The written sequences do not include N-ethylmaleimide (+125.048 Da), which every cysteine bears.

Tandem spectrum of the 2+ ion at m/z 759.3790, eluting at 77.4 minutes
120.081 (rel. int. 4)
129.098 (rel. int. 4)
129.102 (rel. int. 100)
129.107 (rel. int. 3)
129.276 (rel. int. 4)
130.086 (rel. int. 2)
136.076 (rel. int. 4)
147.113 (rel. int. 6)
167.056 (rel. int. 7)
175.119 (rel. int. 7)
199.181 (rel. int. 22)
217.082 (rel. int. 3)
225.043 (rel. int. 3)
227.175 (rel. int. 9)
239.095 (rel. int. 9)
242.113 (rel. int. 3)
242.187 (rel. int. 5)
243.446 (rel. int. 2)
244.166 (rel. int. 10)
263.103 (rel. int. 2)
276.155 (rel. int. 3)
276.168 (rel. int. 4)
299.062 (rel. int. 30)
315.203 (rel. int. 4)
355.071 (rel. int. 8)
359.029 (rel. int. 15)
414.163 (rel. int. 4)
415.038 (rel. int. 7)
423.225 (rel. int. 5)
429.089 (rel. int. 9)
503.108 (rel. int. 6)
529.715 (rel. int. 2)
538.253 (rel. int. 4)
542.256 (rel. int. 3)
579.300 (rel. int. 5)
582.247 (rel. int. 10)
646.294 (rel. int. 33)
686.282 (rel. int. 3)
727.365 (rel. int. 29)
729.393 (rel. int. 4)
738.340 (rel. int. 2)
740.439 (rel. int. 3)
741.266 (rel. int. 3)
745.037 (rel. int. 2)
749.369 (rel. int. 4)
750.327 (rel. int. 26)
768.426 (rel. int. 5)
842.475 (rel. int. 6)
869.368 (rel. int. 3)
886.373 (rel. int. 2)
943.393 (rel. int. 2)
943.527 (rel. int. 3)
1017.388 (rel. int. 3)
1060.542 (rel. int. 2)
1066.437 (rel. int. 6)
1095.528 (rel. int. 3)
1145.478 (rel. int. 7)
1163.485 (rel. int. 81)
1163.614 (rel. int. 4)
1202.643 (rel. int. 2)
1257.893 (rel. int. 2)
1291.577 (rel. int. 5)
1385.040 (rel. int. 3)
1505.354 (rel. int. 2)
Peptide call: IIKPGGSDPDDFEK [99%]
Molecular formula: C67H104N16O24
Calculated monoisotopic mass: 1516.7409 Da
Matched intensity: 58%
Bonds covered: 8 of 13
Neutral mass: 1516.743 Da
Ion assignments: [(120.081, "immonium F"), (129.102, "y1-H2O"), (130.086, "y1-NH3"), (147.113, "y1"), (199.181, "a2"), (227.175, "b2"), (276.155, "y2"), (414.163, "internal PGGSD"), (423.225, "y3"), (538.253, "y4"), (582.247, "y11(2+)"), (646.294, "y12(2+)"), (750.327, "y6"), (768.426, "b8"), (1066.437, "y10"), (1095.528, "b11"), (1145.478, "y11-H2O"), (1163.485, "y11"), (1291.577, "y12")]
Probably mixed in: GSDM[Oxidation]AHSALGDM[Oxidation]ETIQQSAAPK [z=3] - y2 244.166, y3 315.203, y7 729.393, y8 842.475, b9 886.373, b10 943.393, y9 943.527

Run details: The sample derives from Drosophila melanogaster. Recorded for this sample: strain: S2R+; material: cells; genotype: control knockdown (lacZ dsRNA). Protein digestion was performed with trypsin. The peptide ions were fragmented by HCD; the mass spectrometer was Q Exactive Plus.